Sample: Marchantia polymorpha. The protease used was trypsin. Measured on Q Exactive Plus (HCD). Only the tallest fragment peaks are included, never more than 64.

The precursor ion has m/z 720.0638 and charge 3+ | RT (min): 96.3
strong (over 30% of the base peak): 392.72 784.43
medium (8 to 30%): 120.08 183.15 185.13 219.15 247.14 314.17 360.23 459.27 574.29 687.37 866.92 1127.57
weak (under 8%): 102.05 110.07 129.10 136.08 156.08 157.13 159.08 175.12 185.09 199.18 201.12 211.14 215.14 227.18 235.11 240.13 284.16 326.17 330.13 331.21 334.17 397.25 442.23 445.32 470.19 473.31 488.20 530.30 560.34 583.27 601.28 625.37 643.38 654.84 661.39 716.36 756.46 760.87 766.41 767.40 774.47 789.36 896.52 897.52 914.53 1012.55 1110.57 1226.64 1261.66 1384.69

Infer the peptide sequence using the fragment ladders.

Precursor m/z 720.0638, charge 3+, neutral mass 2157.170 Da.

The y ions, taken from the C-terminus, build up from water plus a proton (19.018):
y1 175.12: +156.10 = R
y? 331.21: +156.09 = a gap, perhaps R, or G + V
y? 459.27: +128.06 = Q
y? 574.29: +115.02 = D
y? 687.37: +113.08 = L/I
y? 784.43: +97.06 = P
y? 897.52: +113.09 = L/I
y? 1012.55: +115.03 = D
y? 1127.57: +115.02 = D
y? 1226.64: +99.07 = V
y? 1384.69: +158.05 = a gap, perhaps A + S, or G + T
Interval from the last y ion to the full peptide (MH+): 773.49 = a gap that this step does not resolve

b ladder, read from the N-terminal end, beginning with a proton (1.007):
b2 247.14: +246.13 = a gap, perhaps F + V
b3 360.23: +113.09 = L/I
b4 473.31: +113.08 = L/I
b5 560.34: +87.03 = S
b6 661.39: +101.05 = T
b7 774.47: +113.08 = L/I
b? 1261.66: +487.19 = a gap that this step does not resolve

Combined: <gap 246.13>LLSTL<gap 158.05>VDDLPLDQ<gap 156.09>R. These steps give only the mass of each gap. Read L as L or I.

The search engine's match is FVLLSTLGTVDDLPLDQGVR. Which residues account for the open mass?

246.13: FV, 246.137 by calculation
158.05: GT, 158.069 by calculation
156.09: GV, 156.090 by calculation
Whole peptide: calculated 2157.168 Da, measured 2157.170.

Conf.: 99%
Ions assigned: 120.08 is immonium F, 159.08 is internal-GT, 175.12 is y1, 183.15 is internal-LP-CO, 199.18 is internal-LL-CO, 201.12 is internal-LS, 211.14 is internal-LP, 215.14 is internal-TL, 219.15 is a2, 227.18 is internal-LL, 247.14 is b2, 326.17 is internal-DLP, 330.13 is internal-VDD, 331.21 is y3, 360.23 is b3, 392.72 is y7++, 442.23 is y4-NH3, 445.32 is a4, 459.27 is y4, 473.31 is b4, 560.34 is b5, 574.29 is y5, 643.38 is b6-H2O, 661.39 is b6, 687.37 is y6, 756.46 is b7-H2O, 766.41 is y7-H2O, 767.40 is y7-NH3, 774.47 is b7, 784.43 is y7, 897.52 is y8, 914.53 is b9-H2O, 1012.55 is y9, 1127.57 is y10, 1226.64 is y11, 1261.66 is b12, 1384.69 is y13